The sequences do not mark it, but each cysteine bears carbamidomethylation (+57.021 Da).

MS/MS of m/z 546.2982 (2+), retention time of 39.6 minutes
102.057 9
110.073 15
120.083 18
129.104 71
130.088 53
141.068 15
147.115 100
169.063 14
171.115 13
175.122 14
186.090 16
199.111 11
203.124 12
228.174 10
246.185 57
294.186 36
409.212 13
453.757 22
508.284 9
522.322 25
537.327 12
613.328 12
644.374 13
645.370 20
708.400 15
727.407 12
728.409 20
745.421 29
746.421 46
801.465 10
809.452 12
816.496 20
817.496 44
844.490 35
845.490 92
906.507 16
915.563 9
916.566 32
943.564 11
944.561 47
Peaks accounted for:
147.115,y1
294.186,y2
409.212,y3
508.284,y4
708.400,y6
809.452,y7
906.507,y8
453.757,y8 2+
186.090,b2
129.104,y1-H2O
130.088,y1-NH3
169.063,b2-NH3
613.328,internal-PTTVVN(+0.98)
120.083,immonium F
Candidate sequences: {"ANPTTVVN(+0.98)FK": 0.99}
Modifications: deamidation on N8
Calculated monoisotopic mass: 1090.5659 Da
Bonds covered: 7 of 9
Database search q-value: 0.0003
Protein match: DUF2187 domain-containing protein (BTBSAS_40124, A0A1D2K490)
Precursor neutral mass: 1090.582 Da
Residues whose order the peaks leave open: A1-N2, T5-V6

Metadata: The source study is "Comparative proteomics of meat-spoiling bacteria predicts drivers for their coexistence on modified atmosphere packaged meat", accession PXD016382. The sample was digested using trypsin. How were the spectra acquired? On Q Exactive HF-X, using HCD.